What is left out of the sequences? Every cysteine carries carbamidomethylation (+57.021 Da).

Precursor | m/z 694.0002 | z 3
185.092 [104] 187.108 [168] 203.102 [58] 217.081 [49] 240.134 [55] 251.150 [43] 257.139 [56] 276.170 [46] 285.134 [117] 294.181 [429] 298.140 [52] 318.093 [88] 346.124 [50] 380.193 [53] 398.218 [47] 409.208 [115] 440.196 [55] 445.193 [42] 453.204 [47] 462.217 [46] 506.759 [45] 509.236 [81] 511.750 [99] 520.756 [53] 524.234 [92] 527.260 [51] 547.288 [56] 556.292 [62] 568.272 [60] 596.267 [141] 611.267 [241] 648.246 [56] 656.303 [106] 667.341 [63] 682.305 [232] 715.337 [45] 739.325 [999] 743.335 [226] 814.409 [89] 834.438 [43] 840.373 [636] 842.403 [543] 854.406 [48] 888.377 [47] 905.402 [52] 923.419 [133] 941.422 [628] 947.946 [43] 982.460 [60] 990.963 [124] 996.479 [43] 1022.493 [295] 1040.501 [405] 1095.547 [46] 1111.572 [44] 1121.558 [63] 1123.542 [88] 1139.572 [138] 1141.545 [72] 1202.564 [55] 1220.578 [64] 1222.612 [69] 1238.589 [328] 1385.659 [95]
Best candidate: VSEELHFPTVTTGASDDFK
Match probability: 99%
Mods: none | Formula: C92H138N22O33 | Theoretical neutral mass: 2078.9797 Da | Intensity explained: 82% | Backbone bonds with an ion: 15 of 18 | From protein: Mitochondrial respiratory chain complexes assembly protein rca1-like protein (CTHT_0029080, G0S820) | Organism: Chaetomium thermophilum
Peak annotations: internal-TT-H2O = 185.092 | b2 = 187.108 | internal-TT = 203.102 | internal-SE = 217.081 | internal-LH = 251.150 | internal-HF-CO = 257.139 | y2-H2O = 276.170 | internal-HF = 285.134 | y2 = 294.181 | b3-H2O = 298.140 | internal-SDD = 318.093 | internal-SEE = 346.124 | internal-ELH = 380.193 | internal-LHF = 398.218 | y3 = 409.208 | b4 = 445.193 | internal-EELH = 509.236 | b9-H2O²⁺ = 511.750 | b9²⁺ = 520.756 | y4 = 524.234 | internal-ELHF = 527.260 | y5 = 611.267 | y6 = 682.305 | y7 = 739.325 | a7 = 814.409 | y8 = 840.373 | b7 = 842.403 | y9-H2O = 923.419 | y9 = 941.422 | y18²⁺ = 990.963 | b9-H2O = 1022.493 | b9 = 1040.501 | a10 = 1111.572 | b10-H2O = 1121.558 | b10 = 1139.572 | y11 = 1141.545 | y12-H2O = 1220.578 | b11-H2O = 1222.612 | y12 = 1238.589 | y13 = 1385.659

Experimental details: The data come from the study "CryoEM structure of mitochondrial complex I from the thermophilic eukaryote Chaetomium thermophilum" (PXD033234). This one is from Thermochaetoides thermophila. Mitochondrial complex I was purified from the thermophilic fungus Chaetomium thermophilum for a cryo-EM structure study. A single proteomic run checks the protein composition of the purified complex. Recorded for this sample: material: purified mitochondrial complex I. Cleavage enzyme: trypsin. Spectra were recorded on Orbitrap Fusion Lumos using HCD fragmentation.